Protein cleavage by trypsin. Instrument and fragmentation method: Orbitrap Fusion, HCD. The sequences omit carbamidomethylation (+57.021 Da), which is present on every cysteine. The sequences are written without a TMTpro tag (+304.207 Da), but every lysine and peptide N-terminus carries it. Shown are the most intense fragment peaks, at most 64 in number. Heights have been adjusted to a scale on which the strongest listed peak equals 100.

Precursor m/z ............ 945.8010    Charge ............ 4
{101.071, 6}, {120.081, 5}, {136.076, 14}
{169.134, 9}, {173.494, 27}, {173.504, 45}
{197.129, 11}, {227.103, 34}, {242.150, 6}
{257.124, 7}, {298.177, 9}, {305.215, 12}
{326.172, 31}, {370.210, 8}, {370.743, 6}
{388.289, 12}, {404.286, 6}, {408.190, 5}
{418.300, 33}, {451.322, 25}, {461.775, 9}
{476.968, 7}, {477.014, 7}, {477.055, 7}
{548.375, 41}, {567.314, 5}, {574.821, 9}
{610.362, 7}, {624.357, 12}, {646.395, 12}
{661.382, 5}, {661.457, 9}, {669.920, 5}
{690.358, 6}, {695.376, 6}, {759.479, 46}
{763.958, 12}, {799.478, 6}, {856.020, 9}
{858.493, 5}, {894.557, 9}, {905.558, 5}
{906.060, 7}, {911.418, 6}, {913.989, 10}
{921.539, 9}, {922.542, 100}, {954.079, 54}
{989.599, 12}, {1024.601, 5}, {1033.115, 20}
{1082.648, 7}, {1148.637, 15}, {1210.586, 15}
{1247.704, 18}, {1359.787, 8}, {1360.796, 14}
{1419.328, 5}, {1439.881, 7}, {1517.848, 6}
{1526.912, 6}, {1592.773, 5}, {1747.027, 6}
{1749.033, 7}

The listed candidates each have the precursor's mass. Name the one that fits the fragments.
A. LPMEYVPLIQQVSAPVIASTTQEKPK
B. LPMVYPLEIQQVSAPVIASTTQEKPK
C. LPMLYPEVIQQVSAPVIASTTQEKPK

C, which is LPMLYPEVIQQVSAPVIASTTQEKPK.

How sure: 99%
Fragment annotation: 451.322 y1 | 548.375 y2 | 669.920 y6 2+ | 1439.881 y7 | 1526.912 y8 | 763.958 y8 2+ | 799.478 y9 2+ | 856.020 y10 2+ | 905.558 y11 2+ | 954.079 y12 2+ | 989.599 y13 2+ | 1033.115 y14 2+ | 1082.648 y15 2+ | 418.300 b1 | 646.395 b3 | 759.479 b4 | 922.542 b5 | 1148.637 b7 | 1247.704 b8 | 1360.796 b9 | 1024.601 y14-NH3 2+ | 169.134 int. PV-CO | 197.129 int. PV | 227.103 int. PE | 242.150 int. IQ | 257.124 int. QQ | 326.172 int. PEV | 370.210 int. IQQ | 567.314 int. PEVIQ | 695.376 int. PEVIQQ | 101.071 imm Q | 136.076 imm Y | 305.215 whole tag | 906.060 y11 2+ isotope